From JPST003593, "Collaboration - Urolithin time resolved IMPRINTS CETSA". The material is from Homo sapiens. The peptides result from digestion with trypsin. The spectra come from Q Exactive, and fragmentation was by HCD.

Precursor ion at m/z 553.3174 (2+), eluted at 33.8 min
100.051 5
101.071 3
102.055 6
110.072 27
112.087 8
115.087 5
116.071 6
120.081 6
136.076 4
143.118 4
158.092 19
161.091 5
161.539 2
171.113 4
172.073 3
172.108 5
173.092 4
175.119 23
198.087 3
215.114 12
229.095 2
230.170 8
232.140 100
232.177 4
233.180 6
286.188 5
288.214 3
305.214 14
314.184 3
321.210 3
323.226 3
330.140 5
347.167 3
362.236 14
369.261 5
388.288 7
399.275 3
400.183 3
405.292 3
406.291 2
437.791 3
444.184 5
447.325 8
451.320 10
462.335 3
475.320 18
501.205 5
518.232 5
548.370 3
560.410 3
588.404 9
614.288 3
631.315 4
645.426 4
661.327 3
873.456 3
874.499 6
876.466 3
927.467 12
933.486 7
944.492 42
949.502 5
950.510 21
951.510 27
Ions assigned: 112.09: imm R-NH3 | 143.12: IG-CO internal | 158.09: y1-NH3 | 171.11: IG internal | 172.07: GN internal | 175.12: y1 | 215.11: y2-NH3 | 232.14: y2 | 305.21: whole tag | 330.14: y3-NH3 | 347.17: y3 | 362.24: b1 | 400.18: IGND internal | 444.18: y4-NH3 | 447.33: a2 | 475.32: b2 | 501.21: y5-NH3 | 518.23: y5 | 560.41: a3 | 588.40: b3 | 614.29: y6-NH3 | 631.32: y6 | 645.43: b4 | 874.50: b6
Hits: {"[TMTpro]-GIIGNDGR": 0.99}
Mods: a TMTpro tag on the N-terminus | Formula: C40[13C]7H81N13[15N]2O15 | Backbone bonds with an ion: 7 of 7 | Protein: Clustered mitochondria protein homolog (CLUH, O75153) | Protein positions: 553-560 | Taxon: Homo sapiens